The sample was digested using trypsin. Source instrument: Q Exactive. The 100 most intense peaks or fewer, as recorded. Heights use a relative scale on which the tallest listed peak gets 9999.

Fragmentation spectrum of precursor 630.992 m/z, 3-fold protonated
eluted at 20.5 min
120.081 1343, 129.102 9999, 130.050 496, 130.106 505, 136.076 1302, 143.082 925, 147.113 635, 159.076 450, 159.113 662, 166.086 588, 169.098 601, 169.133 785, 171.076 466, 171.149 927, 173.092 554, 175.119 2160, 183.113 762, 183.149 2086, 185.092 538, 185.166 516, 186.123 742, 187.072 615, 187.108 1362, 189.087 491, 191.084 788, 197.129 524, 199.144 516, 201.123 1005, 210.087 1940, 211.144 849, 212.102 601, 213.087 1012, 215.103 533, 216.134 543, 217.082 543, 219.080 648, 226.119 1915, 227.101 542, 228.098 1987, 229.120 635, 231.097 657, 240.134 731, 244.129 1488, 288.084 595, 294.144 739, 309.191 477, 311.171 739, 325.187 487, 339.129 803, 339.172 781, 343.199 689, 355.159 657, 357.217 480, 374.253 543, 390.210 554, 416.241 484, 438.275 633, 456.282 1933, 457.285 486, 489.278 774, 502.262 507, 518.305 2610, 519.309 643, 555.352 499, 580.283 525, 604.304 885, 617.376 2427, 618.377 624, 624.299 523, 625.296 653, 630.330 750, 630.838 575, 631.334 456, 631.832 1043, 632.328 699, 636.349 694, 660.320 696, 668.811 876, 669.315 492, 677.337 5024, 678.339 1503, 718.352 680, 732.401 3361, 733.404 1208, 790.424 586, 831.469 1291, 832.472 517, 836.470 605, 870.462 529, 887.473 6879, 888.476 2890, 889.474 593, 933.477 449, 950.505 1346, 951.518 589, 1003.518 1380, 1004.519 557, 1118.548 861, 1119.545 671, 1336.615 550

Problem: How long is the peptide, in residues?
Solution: 17 amino acid residues.

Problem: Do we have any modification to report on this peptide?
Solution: No, none.

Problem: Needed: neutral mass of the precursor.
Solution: Result 1889.954 Da; calc: (m/z − 1.00728) × 3.

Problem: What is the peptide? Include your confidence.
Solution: IDKVVSMDGDVDVSQRK - 0.99

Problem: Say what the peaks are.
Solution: y1-H2O 129.102, y1-H2O M+1 130.106, y1 147.113, a2 201.123, b2 229.120, int DGD 288.084, y5 2+ 309.191, int DKV 343.199, b3 357.217, y7 2+ 416.241, b4-H2O 438.275, b4 456.282, b4 M+1 457.285, y9 2+ 502.262, y4 518.305, y4 M+1 519.309, b5 555.352, b11 2+ 580.283, y5 617.376, y5 M+1 618.377, y11 2+ 625.296, y12 2+ 668.811, y12 2+ M+1 669.315, y13 2+ 718.352, y6 732.401, y6 M+1 733.404, y7 831.469, y7 M+1 832.472, y9 1003.518, y9 M+1 1004.519, y10 1118.548, y10 M+1 1119.545, y12 1336.615

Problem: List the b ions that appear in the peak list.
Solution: b2, b3, b4, b5 and b11.